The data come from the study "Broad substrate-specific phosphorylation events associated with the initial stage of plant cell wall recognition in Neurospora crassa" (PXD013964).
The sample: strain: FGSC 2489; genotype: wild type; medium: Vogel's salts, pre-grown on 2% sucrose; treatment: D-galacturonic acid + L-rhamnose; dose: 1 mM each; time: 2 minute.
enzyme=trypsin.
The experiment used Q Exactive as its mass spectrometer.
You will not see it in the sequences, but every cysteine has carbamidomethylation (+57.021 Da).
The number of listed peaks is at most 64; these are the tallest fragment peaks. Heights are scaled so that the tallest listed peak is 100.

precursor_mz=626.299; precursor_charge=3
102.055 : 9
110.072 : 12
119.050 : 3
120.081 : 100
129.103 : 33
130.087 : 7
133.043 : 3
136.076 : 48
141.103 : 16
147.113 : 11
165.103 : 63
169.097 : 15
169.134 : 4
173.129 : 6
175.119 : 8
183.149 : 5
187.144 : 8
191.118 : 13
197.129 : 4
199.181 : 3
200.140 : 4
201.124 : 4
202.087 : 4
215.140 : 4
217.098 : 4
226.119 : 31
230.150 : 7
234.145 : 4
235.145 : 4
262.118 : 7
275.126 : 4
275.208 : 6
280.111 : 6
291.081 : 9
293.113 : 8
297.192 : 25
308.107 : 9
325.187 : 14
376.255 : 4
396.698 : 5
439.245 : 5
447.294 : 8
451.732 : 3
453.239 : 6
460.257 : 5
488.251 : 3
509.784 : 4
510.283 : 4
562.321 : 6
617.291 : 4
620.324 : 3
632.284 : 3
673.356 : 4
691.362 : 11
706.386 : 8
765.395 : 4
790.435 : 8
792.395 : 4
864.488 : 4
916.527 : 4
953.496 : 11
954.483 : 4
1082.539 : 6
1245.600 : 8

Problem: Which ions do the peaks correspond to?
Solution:
147.113,y1 +K
275.208,y2 +K
376.255,y3 +T
447.294,y4 +A
562.321,y5 +D
691.362,y6 +E
790.435,y7 +V
953.496,y8 +Y
1082.539,y9 +E
1245.600,y10 +Y
308.107,b2 +FC
632.284,b6
129.103,y1-H2O
130.087,y1-NH3
673.356,y6-H2O
280.111,a2
226.119,int(PAG)
325.187,int(PAGV)
488.251,int(PAGVY)
617.291,int(PAGVYE)
102.055,imm E
120.081,imm F
133.043,imm C(cam)
136.076,imm Y

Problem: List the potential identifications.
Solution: {"FCPAGVYEYVEDATKK": "confident"}

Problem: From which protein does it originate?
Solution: Electron transfer flavoprotein-ubiquinone oxidoreductase (NCU04768, Q7S640), residues 587 to 602.